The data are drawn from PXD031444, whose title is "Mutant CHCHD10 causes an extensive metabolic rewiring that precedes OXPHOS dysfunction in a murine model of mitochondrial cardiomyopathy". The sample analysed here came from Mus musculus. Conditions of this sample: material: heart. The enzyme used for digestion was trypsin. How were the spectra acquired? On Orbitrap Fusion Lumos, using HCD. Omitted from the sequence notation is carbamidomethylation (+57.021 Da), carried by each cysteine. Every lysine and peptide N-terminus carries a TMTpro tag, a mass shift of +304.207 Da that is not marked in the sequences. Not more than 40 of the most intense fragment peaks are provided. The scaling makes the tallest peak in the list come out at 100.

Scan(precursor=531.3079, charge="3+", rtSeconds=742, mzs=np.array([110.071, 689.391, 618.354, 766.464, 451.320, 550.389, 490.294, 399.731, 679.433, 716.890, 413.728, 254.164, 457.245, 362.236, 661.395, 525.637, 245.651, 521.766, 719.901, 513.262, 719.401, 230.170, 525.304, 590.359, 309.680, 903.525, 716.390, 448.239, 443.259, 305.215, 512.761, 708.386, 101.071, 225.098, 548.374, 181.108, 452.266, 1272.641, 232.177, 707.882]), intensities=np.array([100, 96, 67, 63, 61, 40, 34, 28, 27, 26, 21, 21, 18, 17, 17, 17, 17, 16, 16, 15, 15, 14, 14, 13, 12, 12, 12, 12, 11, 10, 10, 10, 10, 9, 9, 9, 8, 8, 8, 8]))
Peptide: GQQAHSEVK
Assignment confidence: confident
Modified residues: only the fixed ones; Formula: C56[13C]14H116N16[15N]4O21; Calculated monoisotopic mass: 1590.8975 Da; Precursor error: +2.7 ppm; Cleavages seen: 8 of 8; Source protein: Obscurin (Obscn, A2AAJ9); Protein's organism: Mus musculus
Explained peaks: 110.07 (H immonium), 689.39 (b4), 618.35 (b3), 766.46 (y4), 451.32 (y1), 550.39 (y2), 490.29 (b2), 679.43 (y3), 413.73 (b5²⁺), 457.25 (b6²⁺), 362.24 (b1), 661.40 (a4), 525.64 (precursor-NH3³⁺), 521.77 (b7²⁺), 525.30 (precursor-H2O³⁺), 590.36 (a3), 903.53 (y5), 448.24 (b6-H2O²⁺), 443.26 (y5-H2O²⁺), 305.22 (intact tag), 512.76 (b7-H2O²⁺), 101.07 (Q immonium), 225.10 (int. HS), 452.27 (y5²⁺)